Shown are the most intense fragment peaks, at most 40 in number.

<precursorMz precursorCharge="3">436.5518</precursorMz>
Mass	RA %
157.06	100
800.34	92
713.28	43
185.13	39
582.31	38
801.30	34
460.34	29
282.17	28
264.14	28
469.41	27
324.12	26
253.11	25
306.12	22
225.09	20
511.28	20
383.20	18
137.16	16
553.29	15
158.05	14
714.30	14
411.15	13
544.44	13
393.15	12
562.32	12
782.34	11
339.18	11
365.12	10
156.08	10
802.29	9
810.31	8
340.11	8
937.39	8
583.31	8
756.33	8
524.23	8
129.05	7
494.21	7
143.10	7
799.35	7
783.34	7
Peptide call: ALADHSMAQTPR(+10)
P(correct): 99%
Molecular formula: C47[13C]6H88N14[15N]4O18S
Calculated mass: 1306.6327 Da
Precursor error: +0.6 ppm
Matched intensity: 70%
Bond coverage: 7 of 11
Protein's organism: Homo sapiens
Measured neutral mass: 1306.634 Da
Order not shown by the fragments: A1-D4, P11-R12
Explained peaks: y2 = 282.17, y3 = 383.20, y4 = 511.28, y5 = 582.31, y6 = 713.28, y7 = 800.34, y8 = 937.39, y8²⁺ = 469.41, y2-H2O = 264.14, y3-H2O = 365.12, y4-NH3 = 494.21, y7-H2O = 782.34, y8-H2O²⁺ = 460.34, a2 = 157.06, y1 or b2 = 185.13, b11-H2O²⁺ or y10-H2O²⁺ = 553.29, y10²⁺ or b11²⁺ = 562.32, y5 M+1 = 583.31, y6 M+1 = 714.30, y7 M+1 = 801.30

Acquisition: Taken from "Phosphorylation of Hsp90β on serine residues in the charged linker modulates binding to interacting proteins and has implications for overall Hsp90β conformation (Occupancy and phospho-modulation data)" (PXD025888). This one is from Homo sapiens. Acquisition was done on Orbitrap Fusion. Fragments were measured at unit resolution, so match them within 0.5 m/z.